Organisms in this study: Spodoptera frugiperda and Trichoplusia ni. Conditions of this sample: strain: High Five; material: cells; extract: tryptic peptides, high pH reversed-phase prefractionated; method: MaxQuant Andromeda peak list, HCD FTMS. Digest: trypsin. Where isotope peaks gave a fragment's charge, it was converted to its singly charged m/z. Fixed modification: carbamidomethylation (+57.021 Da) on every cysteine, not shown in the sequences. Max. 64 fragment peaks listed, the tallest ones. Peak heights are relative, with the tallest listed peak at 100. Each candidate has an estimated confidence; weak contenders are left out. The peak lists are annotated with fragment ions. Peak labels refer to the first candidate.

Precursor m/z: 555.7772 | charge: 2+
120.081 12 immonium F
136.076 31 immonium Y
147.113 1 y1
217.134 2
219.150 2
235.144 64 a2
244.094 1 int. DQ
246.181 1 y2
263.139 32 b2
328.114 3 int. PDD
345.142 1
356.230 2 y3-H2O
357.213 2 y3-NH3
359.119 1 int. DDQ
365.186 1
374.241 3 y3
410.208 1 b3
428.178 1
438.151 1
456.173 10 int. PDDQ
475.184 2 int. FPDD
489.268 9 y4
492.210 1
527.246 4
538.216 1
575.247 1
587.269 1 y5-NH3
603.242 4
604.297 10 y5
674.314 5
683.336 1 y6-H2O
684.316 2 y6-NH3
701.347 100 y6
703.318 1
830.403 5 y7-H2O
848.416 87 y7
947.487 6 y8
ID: YVFPDDQVK
ID confidence: 0.99
Modified residues: none | Chemical formula: C52H75N11O16 | Calculated monoisotopic mass: 1109.5393 Da | Precursor mass error: +0.5 ppm | Explained intensity: 94% | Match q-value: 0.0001 | Protein's organism: Trichoplusia ni | Stretches of unproven order: none